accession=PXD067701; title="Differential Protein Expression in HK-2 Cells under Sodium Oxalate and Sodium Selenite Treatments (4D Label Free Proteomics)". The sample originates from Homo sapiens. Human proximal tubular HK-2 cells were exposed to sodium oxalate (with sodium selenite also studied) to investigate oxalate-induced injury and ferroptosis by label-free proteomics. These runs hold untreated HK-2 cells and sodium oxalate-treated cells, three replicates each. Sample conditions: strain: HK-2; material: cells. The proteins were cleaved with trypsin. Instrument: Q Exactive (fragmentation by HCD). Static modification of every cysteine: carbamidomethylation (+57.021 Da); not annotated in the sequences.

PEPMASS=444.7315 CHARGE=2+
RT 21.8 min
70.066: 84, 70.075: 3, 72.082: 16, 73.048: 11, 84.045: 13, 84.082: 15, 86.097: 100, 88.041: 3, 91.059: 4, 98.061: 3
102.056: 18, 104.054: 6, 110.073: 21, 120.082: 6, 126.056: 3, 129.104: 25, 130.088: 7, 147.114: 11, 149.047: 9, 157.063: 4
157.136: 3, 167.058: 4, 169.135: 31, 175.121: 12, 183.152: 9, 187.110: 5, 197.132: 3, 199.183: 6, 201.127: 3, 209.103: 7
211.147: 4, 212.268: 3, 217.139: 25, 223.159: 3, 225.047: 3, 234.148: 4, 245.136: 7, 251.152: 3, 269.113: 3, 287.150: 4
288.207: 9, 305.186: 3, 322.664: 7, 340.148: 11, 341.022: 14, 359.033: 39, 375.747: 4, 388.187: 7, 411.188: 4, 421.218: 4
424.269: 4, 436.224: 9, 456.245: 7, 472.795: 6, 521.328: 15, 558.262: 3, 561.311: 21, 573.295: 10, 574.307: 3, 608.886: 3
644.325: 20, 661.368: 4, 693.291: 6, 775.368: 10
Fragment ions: 147.114 [y1 +K], 234.148 [y2 +S], 305.186 [y3 +A], 436.224 [y4 +M], 573.295 [y5 +H], 287.150 [y5++], 644.325 [y6 +A], 322.664 [y6++], 775.368 [y7 +M], 388.187 [y7++], 245.136 [b2 +LM], 129.104 [y1-H2O], 130.088 [y1-NH3], 217.139 [a2], 340.148 [int(MAH)], 411.188 [int(AHMA)], 84.082 [immonium K-NH3], 86.097 [immonium L/I], 104.054 [immonium M], 110.073 [immonium H]
Ranking:
1) LMAHMASK, 0.85
Formula: C37H65N11O10S2
Monoisotopic mass: 887.4357 Da
Error: +14.3 ppm
Share of listed intensity explained: 42%
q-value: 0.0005
Taxon: Homo sapiens
Termini: one end was not made by the enzyme
Residues the ladder does not order: none